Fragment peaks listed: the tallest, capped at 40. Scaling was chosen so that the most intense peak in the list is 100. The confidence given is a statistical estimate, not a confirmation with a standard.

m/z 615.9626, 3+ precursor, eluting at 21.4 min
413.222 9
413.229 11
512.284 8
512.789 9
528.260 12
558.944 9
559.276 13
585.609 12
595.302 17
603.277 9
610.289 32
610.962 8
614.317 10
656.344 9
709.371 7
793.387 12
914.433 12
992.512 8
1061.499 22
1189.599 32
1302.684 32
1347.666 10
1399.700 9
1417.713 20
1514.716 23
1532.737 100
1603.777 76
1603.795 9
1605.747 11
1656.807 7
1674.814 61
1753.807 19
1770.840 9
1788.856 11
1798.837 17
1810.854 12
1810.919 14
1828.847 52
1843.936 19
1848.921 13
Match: GNAADDIKFEEKDHTR (99%)
Modifications: none | Molecular formula: C77H120N24O29 | Mass error: +0.4 ppm | Bonds covered: 12 of 15 | Taxon: Chryseobacterium nematophagum | Precursor neutral mass: 1844.866 Da | Order not fixed by the main ion series: K8-F9, H14-R16
Explained peaks:
413.222 9 ?
413.229 11 y3
512.284 8 ?
512.789 9 ?
528.260 12 y4
558.944 9 y14+++
559.276 13 y14+++ 13C
585.609 12 ?
595.302 17 y9++
603.277 9 ?
610.289 32 p-NH3+++
610.962 8 ?
614.317 10 ?
656.344 9 y5
709.371 7 ?
793.387 12 y13-H2O++
914.433 12 y7
992.512 8 ?
1061.499 22 b10
1189.599 32 y9
1302.684 32 y10
1347.666 10 ?
1399.700 9 y11-H2O
1417.713 20 y11
1514.716 23 y12-H2O
1532.737 100 y12
1603.777 76 y13
1603.795 9 ?
1605.747 11 ?
1656.807 7 y14-H2O
1674.814 61 y14
1753.807 19 ?
1770.840 9 y15-H2O
1788.856 11 y15
1798.837 17 ?
1810.854 12 ?
1810.919 14 ?
1828.847 52 ?
1843.936 19 ?
1848.921 13 ?

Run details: Sample: Chryseobacterium nematophagum. Sample details: material: culture supernatant (secreted proteins); genotype: wild type; time: overnight culture; extract: TCA precipitation. Digest: trypsin. Run on timsTOF HT.